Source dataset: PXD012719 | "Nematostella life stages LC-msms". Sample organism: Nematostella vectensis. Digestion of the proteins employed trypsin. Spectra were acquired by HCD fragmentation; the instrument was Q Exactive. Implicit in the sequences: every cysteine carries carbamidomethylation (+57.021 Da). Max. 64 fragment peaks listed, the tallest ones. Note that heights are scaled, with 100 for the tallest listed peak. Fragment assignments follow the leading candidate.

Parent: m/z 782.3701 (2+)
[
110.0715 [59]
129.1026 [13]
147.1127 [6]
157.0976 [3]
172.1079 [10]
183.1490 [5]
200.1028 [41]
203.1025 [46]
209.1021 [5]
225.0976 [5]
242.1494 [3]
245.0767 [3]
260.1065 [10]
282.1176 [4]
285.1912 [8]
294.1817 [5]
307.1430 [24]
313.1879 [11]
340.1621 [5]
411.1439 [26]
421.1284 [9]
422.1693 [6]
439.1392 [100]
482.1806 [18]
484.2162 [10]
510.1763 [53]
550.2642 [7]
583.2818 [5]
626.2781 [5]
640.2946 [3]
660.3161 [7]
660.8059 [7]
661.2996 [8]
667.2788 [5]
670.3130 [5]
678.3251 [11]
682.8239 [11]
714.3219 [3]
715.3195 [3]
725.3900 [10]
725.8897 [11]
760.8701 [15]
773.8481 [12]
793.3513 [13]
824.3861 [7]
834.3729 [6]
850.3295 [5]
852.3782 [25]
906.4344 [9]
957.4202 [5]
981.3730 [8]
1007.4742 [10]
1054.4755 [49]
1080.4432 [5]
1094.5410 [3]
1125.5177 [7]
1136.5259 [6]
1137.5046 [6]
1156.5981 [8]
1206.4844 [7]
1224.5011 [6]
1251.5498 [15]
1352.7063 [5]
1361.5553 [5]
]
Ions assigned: 147.1127 y1 +K; 307.1430 y2 +C; 422.1693 y3 +D; 550.2642 y4 +K; 678.3251 y5 +Q; 793.3513 y6 +D; 906.4344 y7 +L; 1007.4742 y8 +T; 1136.5259 y9 +E; 1251.5498 y10 +D; 626.2781 y10^2+; 682.8239 y11^2+ +I; 200.1028 b2 +(carb)-GV; 313.1879 b3 +I; 129.1026 y1-H2O; 660.3161 y5-H2O; 661.2996 y5-NH3; 640.2946 b6-H2O; 172.1079 a2; 285.1912 a3; 773.8481 parent-NH3^2+
Candidates: {"(carb)-GVIDETLDQKDCK": "moderate"}